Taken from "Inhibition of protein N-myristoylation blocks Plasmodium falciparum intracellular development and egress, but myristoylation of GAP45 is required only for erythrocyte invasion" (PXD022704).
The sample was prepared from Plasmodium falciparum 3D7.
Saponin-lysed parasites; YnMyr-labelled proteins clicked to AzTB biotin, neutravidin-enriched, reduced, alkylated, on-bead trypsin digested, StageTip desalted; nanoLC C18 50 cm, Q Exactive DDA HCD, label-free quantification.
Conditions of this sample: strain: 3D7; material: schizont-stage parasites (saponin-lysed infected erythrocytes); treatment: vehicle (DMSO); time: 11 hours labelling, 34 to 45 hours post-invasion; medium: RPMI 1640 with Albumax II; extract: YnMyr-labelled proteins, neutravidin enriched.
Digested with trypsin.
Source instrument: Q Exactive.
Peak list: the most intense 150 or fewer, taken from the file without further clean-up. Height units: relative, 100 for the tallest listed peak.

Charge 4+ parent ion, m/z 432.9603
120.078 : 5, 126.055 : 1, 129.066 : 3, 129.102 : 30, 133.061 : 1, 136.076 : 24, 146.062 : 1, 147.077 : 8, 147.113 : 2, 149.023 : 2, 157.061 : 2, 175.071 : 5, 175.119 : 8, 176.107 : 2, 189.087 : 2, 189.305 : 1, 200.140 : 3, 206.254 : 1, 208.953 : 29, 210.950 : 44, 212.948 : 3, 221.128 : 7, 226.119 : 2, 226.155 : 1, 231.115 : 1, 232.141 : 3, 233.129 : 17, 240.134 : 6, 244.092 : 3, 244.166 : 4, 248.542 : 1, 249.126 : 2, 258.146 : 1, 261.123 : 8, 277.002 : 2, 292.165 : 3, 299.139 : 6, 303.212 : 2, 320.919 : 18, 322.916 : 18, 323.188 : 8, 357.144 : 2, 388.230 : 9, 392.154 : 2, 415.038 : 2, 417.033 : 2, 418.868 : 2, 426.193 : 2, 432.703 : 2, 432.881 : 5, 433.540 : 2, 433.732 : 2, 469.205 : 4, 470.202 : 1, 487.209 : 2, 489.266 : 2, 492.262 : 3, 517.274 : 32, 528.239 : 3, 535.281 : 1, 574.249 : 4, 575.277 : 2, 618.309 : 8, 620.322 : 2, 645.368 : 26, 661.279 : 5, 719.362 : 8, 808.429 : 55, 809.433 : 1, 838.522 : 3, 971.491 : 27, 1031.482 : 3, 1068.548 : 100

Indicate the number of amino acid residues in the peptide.
It contains 14 residues.

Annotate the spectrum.
mz,ion
175.119,y1
388.230,y3
517.274,y4
645.368,y5
323.188,y5^2+
808.429,y6
971.491,y7
1068.548,y8
175.071,b2
661.279,b6
157.061,b2-H2O
528.239,b5-H2O
147.077,a2
233.129,int. PY-CO
240.134,int. EK-H2O
244.092,int. EN
258.146,int. EK
261.123,int. PY
292.165,int. YK
136.076,imm. Y
809.433,y6 13C

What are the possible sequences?
SSEKNDPYYKENVR, 0.99